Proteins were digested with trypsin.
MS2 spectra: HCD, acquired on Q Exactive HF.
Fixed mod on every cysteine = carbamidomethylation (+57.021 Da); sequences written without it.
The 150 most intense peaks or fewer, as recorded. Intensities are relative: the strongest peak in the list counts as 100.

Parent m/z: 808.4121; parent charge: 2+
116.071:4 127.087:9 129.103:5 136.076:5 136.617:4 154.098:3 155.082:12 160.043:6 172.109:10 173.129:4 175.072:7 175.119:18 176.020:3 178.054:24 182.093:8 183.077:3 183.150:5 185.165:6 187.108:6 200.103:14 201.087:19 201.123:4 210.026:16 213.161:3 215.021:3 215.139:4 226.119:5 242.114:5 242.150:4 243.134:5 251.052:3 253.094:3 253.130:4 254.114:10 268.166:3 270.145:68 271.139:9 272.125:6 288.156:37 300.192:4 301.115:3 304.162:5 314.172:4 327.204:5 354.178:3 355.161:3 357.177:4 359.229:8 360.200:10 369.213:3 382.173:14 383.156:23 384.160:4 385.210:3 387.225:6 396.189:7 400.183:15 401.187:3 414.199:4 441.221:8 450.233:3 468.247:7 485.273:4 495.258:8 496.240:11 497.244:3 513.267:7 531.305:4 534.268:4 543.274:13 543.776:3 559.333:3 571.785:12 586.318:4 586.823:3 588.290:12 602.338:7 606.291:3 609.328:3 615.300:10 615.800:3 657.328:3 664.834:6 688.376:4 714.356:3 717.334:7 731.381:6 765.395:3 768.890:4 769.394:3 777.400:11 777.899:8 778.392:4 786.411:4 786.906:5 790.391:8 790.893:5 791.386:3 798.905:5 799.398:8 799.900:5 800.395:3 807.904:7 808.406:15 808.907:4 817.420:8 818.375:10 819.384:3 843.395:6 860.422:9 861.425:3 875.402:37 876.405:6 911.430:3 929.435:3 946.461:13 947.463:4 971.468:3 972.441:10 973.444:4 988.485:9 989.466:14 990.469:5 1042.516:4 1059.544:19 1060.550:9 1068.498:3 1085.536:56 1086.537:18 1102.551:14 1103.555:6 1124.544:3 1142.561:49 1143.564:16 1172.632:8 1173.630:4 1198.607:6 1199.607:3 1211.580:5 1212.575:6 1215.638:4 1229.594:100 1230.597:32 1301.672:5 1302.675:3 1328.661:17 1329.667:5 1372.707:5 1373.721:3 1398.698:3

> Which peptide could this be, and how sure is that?
SSLVSGPLGTEFHER, secure, 99%

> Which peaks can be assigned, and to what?
175.119	y1
304.162	y2
441.221	y3
588.290	y4
717.334	y5
818.375	y6
875.402	y7
988.485	y8
1085.536	y9
543.274	y9^2
1142.561	y10
571.785	y10^2
1229.594	y11
615.300	y11^2
1328.661	y12
664.834	y12^2
175.072	b2
288.156	b3
387.225	b4
971.468	y8-17
534.268	y9-18^2
1124.544	y10-18
1211.580	y11-18
1212.575	y11-17
606.291	y11-18^2
270.145	b3-18
369.213	b4-18
513.267	b6-18
359.229	a4
799.398	p-18^2
808.406	p^2
127.087	int. GP-28
155.082	int. GP
173.129	int. SL-28
185.165	int. LV-28
187.108	int. VS
201.123	int. SL
213.161	int. LV
242.114	int. SGP
268.166	int. GPL
300.192	int. SLV
543.776	y9^2 isotope
615.800	y11^2 isotope
799.900	p-18^2 isotope
800.395	p-18^2 2nd isotope
808.907	p^2 isotope
819.384	y6 isotope
876.405	y7 isotope
1086.537	y9 isotope
1143.564	y10 isotope
1230.597	y11 isotope
1329.667	y12 isotope